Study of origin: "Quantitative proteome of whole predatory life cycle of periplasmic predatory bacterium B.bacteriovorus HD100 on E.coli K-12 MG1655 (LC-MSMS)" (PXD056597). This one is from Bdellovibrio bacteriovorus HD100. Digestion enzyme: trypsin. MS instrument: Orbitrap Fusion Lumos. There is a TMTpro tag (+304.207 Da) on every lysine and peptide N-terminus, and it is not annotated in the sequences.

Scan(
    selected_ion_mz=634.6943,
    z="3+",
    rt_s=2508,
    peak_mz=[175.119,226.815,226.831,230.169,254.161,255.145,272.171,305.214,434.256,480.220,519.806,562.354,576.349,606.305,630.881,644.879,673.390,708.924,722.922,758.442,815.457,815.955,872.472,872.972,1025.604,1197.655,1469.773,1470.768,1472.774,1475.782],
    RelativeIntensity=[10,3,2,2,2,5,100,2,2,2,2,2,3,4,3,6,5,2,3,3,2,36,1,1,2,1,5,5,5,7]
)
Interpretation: EGDKLHGVADPR
Conf.: 0.99
Mods: only the fixed ones; Theoretical neutral mass: 1901.0616 Da; Precursor error: -0.3 ppm; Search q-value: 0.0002; Species: Bdellovibrio bacteriovorus; Neutral mass: 1901.061 Da; Stretches of unproven order: G2-D3
Peak identities: {"175.119": "y1", "272.171": "y2", "434.256": "b1", "606.305": "b3", "519.806": "b4++", "576.349": "b5++", "644.879": "b6++", "673.390": "b7++", "722.922": "b8++", "758.442": "b9++", "815.955": "b10++", "254.161": "y2-H2O", "255.145": "y2-NH3", "305.214": "intact tag"}